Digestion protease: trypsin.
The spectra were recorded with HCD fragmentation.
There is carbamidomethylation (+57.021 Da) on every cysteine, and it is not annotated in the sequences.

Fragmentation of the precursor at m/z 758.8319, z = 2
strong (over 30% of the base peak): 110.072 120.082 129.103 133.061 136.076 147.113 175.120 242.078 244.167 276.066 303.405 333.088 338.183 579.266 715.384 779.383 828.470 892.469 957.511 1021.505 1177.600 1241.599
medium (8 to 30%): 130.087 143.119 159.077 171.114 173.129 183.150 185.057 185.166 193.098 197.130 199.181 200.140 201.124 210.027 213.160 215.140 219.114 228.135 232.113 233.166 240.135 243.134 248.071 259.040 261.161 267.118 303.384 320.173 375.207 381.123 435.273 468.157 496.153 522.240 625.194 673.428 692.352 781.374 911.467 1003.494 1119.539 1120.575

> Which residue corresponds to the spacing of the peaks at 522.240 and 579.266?
Subtraction gives 57.026, which matches the residue mass of glycine (G) (57.021).

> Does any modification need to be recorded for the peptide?
Yes, the peptide carries oxidation on M10.

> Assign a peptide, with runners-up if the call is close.
DCGYEISLGM[+15.9949]MPK, probability 0.95

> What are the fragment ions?
y1-H2O 129.103, y1-NH3 130.087, imm. Y 136.076, y1 147.113, y2 244.167, a2 248.071, b2 276.066, b3 333.088, y3 375.207, CGY internal 381.123, a4 468.157, b4 496.153, y4 522.240, y5 579.266, b5 625.194, y6 692.352, y7-CH4SO 715.384, y7 779.383, y8-CH4SO 828.470, y8 892.469, y9-CH4SO 957.511, y9-H2O 1003.494, y9 1021.505, y10-CH4SO 1120.575, y11-CH4SO 1177.600, y11 1241.599

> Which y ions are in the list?
y1, y2, y3, y4, y5, y6, y7, y8, y9 and y11.